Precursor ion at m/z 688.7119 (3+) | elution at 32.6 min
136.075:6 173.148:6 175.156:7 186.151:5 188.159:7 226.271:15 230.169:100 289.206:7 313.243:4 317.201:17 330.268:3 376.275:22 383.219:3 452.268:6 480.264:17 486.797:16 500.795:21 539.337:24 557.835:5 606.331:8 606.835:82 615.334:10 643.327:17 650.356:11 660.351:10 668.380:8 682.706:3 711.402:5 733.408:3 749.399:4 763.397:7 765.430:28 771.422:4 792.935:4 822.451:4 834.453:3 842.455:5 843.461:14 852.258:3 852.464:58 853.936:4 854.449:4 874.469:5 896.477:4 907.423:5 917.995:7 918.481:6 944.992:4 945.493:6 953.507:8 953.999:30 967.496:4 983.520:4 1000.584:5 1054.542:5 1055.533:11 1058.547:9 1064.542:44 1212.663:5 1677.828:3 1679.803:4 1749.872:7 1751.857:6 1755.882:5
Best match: [+229.1629]-SYYK[+229.1629]PDSPEYK[+229.1629]
Reliability: almost certain
Mods: a TMT 6/10/11-plex tag on the N-terminus, a TMT 6/10/11-plex tag on K4 and a TMT 6/10/11-plex tag on K11
Theoretical neutral mass: 2063.1184 Da
Backbone bonds with an ion: 10 of 10
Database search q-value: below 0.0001
Taxon: Homo sapiens
Neutral mass: 2063.114 Da
Annotated peaks: 136.075 (immonium Y); 230.169 (whole tag); 289.206 (a1); 317.201 (b1); 376.275 (y1); 383.219 (y4++); 452.268 (a2); 480.264 (b2); 500.795 (b4++); 539.337 (y2); 606.835 (b6++); 615.334 (a3); 643.327 (b3); 650.356 (b7++); 668.380 (y3); 682.706 (p-H2O+++); 711.402 (y8++); 733.408 (int(YK[+229.1629]PD)); 763.397 (b9++); 765.430 (y4); 792.935 (y9++); 834.453 (y5-H2O); 852.464 (y5); 874.469 (y10++); 967.496 (y6); 1000.584 (b4); 1064.542 (y7); 1212.663 (b6)

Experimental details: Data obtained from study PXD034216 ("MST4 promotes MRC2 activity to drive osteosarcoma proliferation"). Organism(s): Homo sapiens. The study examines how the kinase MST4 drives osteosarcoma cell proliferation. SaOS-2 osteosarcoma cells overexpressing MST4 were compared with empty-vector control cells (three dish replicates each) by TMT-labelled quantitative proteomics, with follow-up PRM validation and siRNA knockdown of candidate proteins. Conditions of this sample: strain: SaOS-2; material: osteosarcoma cells; tmt mix: MST4 overexpression and empty vector control, three replicates each. enzyme=trypsin. Run on Orbitrap Fusion, fragmented with HCD.